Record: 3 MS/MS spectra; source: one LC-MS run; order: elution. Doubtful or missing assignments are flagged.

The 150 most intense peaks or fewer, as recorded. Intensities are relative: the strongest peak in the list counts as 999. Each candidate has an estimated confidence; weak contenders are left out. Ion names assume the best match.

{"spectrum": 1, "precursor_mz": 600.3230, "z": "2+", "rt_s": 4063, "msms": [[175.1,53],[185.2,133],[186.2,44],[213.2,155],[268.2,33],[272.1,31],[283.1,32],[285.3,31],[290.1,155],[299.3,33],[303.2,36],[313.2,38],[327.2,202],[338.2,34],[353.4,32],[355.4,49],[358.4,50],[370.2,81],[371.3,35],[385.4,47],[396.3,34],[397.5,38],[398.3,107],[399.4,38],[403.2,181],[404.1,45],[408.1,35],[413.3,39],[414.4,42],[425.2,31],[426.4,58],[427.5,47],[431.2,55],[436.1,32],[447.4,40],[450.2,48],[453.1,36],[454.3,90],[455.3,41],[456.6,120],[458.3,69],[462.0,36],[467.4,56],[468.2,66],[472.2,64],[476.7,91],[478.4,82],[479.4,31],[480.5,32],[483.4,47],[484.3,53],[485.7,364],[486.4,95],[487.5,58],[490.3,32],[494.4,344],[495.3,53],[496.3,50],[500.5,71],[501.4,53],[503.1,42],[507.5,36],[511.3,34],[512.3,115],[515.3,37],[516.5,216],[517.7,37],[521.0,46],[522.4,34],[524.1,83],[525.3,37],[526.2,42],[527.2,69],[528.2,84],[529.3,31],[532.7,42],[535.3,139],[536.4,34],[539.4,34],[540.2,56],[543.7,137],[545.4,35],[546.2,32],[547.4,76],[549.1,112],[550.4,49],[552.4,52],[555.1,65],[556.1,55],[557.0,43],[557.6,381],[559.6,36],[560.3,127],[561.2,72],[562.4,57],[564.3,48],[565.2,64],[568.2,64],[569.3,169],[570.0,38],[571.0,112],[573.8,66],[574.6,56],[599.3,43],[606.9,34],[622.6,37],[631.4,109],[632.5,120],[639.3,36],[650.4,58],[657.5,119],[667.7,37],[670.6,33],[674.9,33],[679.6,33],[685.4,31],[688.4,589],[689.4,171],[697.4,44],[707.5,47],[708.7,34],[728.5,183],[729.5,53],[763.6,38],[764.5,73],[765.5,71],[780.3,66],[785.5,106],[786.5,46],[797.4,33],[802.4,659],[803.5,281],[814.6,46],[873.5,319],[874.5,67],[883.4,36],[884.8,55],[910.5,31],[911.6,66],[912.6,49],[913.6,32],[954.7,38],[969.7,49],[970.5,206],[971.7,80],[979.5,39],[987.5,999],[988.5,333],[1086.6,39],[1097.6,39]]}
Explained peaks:
y(1) +R: 175.1
y(2) +D: 290.1
y(3) +L: 403.2
y(4) +L: 516.5
y(5) +D: 631.4
y(6) +G: 688.4
y(7) +N: 802.4
y(8) +A: 873.5
y(9) +N: 987.5
y(10) +V: 1086.6
b(2) +LV: 213.2
b(3) +N: 327.2
b(4) +A: 398.3
b(5) +N: 512.3
b(6) +G: 569.3
b(8) +DL: 797.4
b(9) +L: 910.5
y(7)-NH3: 785.5
y(9)-NH3: 970.5
a(2): 185.2
a(3): 299.3
a(4): 370.2
y(9)(2+) or b(5)-H2O: 494.4
b(4) iso1: 399.4
y(3) iso1: 404.1
y(6) iso1: 689.4
y(7)-NH3 iso1: 786.5
y(7) iso1: 803.5
y(8) iso1: 874.5
y(9)-NH3 iso1: 971.7
y(9) iso1: 988.5
Rank 1: LVNANGDLLDR
How sure: leaning, 70%
Close rivals: IVNANGDLLDR [doubtful, 25%]
These differ only by I and L, which have the same mass.
Measured neutral mass: 1198.631 Da

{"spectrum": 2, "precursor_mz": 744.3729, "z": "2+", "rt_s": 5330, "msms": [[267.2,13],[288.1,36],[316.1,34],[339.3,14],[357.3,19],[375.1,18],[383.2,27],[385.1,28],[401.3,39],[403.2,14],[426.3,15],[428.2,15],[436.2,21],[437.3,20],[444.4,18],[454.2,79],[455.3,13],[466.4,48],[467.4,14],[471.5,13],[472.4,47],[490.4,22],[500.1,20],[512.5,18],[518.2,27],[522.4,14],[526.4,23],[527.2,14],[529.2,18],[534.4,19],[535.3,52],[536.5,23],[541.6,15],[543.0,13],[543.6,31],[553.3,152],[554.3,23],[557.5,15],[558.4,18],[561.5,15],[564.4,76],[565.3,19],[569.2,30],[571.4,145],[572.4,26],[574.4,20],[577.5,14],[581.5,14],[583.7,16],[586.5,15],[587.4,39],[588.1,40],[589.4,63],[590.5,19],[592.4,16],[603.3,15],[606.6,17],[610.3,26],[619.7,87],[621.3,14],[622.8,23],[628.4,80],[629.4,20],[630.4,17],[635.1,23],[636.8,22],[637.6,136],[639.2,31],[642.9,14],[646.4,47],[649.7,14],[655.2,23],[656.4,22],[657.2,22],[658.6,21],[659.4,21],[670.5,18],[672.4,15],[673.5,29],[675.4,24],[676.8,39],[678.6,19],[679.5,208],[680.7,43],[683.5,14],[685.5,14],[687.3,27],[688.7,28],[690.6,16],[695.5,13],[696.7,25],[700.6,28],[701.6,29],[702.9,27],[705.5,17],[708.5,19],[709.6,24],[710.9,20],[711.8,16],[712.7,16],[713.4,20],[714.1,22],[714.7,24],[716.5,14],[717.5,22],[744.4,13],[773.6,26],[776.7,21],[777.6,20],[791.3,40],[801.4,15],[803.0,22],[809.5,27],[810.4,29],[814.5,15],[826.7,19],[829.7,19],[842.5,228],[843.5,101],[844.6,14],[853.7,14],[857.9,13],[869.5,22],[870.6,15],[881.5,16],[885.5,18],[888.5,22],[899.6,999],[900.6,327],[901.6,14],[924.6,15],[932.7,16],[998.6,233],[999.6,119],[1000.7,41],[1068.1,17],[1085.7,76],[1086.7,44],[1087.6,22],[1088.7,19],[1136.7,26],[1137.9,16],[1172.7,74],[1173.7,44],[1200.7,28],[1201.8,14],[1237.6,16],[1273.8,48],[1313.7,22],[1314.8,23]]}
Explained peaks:
y(3) +ILR: 401.3
y(4) +Y: 564.4
y(5) +D: 679.5
y(6) +Y: 842.5
y(7) +G: 899.6
y(8) +V: 998.6
y(9) +S: 1085.7
y(11) +TS: 1273.8
y(11)(2+): 637.6
b(5): 490.4
b(6) +V: 589.4
b(7) +G: 646.4
b(8) +Y: 809.5
b(11) +DYI: 1200.7
b(12) +L: 1313.7
b(5)-H2O: 472.4
b(6)-H2O: 571.4
b(7)-H2O: 628.4
y(4) iso1: 565.3
b(6)-H2O iso1: 572.4
b(6) iso1: 590.5
b(7)-H2O iso1: 629.4
y(6) iso1: 843.5
y(7) iso1: 900.6
y(8) iso1: 999.6
y(9) iso1: 1086.7
b(11) iso1: 1201.8
b(12) iso1: 1314.8
Rank 1: DVTSSVGYDYILR
How sure: confident, 99%
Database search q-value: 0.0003
Measured neutral mass: 1486.731 Da
Order not shown by the fragments: D1-V2, T3-S4

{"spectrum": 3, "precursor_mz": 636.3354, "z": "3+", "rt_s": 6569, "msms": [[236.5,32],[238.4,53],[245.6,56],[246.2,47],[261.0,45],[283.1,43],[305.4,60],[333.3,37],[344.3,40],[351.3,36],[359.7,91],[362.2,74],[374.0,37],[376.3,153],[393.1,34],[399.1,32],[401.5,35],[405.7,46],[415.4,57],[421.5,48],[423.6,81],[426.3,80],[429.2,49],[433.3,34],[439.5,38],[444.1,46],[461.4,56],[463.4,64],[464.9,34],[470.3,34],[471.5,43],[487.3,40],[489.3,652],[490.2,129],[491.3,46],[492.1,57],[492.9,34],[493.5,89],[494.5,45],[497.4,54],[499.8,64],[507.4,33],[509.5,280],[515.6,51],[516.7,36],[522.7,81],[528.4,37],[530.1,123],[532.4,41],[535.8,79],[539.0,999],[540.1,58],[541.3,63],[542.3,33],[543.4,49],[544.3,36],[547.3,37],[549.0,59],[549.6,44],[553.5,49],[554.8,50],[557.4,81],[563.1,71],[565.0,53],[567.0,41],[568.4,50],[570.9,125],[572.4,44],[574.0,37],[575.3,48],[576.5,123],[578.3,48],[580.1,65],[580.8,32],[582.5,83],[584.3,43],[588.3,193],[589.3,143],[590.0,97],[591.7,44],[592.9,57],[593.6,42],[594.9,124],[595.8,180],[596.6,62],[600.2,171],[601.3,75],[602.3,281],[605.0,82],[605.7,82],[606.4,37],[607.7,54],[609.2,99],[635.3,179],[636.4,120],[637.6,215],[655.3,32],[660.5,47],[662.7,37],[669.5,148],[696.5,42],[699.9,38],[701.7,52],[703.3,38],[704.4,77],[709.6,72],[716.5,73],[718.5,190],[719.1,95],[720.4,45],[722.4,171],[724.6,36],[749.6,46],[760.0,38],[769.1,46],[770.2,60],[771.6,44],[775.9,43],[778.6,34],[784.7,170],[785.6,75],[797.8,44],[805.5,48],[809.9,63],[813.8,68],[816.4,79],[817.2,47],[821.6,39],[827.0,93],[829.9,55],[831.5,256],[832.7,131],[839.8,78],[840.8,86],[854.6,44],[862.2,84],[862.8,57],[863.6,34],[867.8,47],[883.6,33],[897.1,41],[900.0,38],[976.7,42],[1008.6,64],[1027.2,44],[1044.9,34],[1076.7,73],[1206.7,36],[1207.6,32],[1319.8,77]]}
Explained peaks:
y(2) +AR: 246.2
y(4) +QD: 489.3
y(5) +V: 588.3
y(9)(2+): 539.0
y(10)(2+) +L: 595.8
y(15)(2+): 862.2
b(7): 718.5
b(11): 1206.7
b(8) or b(15)(2+): 831.5
y(4) iso1: 490.2
b(11) iso1: 1207.6
Rank 1: ALADSLFLPYDLVQDAR
How sure: confident, 99%
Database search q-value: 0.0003
Measured neutral mass: 1905.984 Da
Order not shown by the fragments: A1-L2, A3-F7, P9-D11, Q14-D15, A16-R17

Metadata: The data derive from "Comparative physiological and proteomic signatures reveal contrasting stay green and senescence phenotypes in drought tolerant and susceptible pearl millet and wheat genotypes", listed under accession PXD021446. The study's record names Triticum aestivum and [Pennisetum] glaucum subsp. monodii. Comparative physiological and proteomic study of drought stress responses in drought-tolerant and susceptible genotypes of pearl millet (843-22B, ICTP8203) and wheat (White Fife, TRI 5630). Roots, leaves and seeds were collected from well-watered control and drought-stressed plants with four biological replicates per condition to define stay-green and senescence proteome signatures. Sample details: extract: total protein, SDS-PAGE pre-fractionated, in-gel tryptic digest. Cleavage enzyme: trypsin. The peptide ions were fragmented by CID; the mass spectrometer was LTQ Orbitrap Elite. The fragment scans are low resolution (about ±0.5 m/z).